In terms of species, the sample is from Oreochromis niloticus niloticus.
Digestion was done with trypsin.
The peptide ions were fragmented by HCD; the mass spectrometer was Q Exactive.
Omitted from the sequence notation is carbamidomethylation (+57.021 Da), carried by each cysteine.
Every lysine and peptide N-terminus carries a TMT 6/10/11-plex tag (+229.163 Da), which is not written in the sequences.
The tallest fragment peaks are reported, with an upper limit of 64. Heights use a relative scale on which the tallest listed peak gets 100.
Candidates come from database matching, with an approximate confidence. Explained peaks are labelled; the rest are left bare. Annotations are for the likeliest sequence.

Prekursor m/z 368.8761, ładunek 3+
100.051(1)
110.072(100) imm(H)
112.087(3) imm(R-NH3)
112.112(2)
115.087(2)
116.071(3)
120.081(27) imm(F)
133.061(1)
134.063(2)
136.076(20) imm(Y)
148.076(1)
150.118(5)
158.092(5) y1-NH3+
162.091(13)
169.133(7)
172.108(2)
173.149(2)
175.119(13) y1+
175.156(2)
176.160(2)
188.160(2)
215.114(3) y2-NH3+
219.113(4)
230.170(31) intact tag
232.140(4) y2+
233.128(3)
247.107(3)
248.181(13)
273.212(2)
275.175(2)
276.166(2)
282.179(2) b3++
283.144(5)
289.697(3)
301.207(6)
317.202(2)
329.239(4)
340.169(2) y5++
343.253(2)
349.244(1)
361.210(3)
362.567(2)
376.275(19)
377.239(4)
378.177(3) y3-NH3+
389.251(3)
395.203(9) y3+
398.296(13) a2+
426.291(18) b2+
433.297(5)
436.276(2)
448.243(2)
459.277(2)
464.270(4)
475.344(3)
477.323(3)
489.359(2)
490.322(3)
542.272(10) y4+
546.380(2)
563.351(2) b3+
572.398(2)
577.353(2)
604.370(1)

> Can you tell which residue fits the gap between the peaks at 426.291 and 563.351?
For a gap of 137.060, the match is histidine (H), with residue mass 137.059.

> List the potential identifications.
{"PVHFYGR": "fairly confident, 95%"}

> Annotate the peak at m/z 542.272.
The peak at m/z 542.272 is y4+: the last 4 residues (FYGR), charge 1+.

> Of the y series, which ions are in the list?
y1, y2, y3, y4 and y5.

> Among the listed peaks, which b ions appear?
b2 and b3.

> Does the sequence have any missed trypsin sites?
No missed cleavages.